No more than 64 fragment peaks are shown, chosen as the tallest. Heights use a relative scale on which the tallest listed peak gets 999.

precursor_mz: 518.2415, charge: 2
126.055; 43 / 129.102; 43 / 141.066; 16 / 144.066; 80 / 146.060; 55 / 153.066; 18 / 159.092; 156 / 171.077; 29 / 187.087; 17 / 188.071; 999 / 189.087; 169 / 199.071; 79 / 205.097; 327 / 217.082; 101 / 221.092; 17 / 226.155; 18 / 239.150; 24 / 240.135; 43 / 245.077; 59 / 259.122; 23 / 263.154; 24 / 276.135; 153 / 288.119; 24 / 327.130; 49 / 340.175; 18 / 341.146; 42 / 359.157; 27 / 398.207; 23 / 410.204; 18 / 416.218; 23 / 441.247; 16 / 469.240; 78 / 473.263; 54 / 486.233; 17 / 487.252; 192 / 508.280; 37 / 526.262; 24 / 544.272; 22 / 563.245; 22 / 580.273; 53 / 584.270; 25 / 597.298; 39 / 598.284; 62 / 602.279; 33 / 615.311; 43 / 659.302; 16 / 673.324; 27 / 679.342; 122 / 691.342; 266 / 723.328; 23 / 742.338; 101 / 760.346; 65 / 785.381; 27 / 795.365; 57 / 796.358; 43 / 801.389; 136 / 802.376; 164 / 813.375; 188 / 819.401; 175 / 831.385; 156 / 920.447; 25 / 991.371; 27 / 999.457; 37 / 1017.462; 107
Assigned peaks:
mz,ion
205.10,y_1
276.14,y_2
563.25,y_5
691.34,y_6
819.40,y_7
410.20,y_7 2+
920.45,y_8
217.08,b_2
602.28,b_5
659.30,b_6
760.35,b_7
831.39,b_8
187.09,y_1-H2O
801.39,y_7-H2O
802.38,y_7-NH3
199.07,b_2-H2O
327.13,b_3-H2O
584.27,b_5-H2O
742.34,b_7-H2O
813.38,b_8-H2O
189.09,a_2
288.12,internal-EGT
359.16,internal-EGTA
416.22,internal-KEGT
487.25,internal-TQKE
159.09,immonium W
Best match: DTQKEGTAW
Certainty: firm, 99%
Other possibilities: n/a
Precursor error: +1.5 ppm
Cleavages seen: 8 of 8
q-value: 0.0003
From protein: Peroxisome proliferator-activated receptor gamma coactivator 1-beta (PPARGC1B, Q86YN6)
Order not shown by the fragments: none

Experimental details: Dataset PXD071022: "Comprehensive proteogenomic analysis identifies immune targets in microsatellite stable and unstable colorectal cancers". Origin (species): Homo sapiens. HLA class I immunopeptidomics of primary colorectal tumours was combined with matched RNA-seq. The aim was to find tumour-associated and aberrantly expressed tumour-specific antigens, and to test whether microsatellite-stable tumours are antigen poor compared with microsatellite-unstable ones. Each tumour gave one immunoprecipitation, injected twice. The sample: material: primary tumor tissue (large intestine); clinical group: colorectal adenocarcinoma; extract: HLA class I peptides (W6/32 immunoprecipitation). Note that the peptides were measured with no protease digestion. MS/MS acquired on Orbitrap Ascend.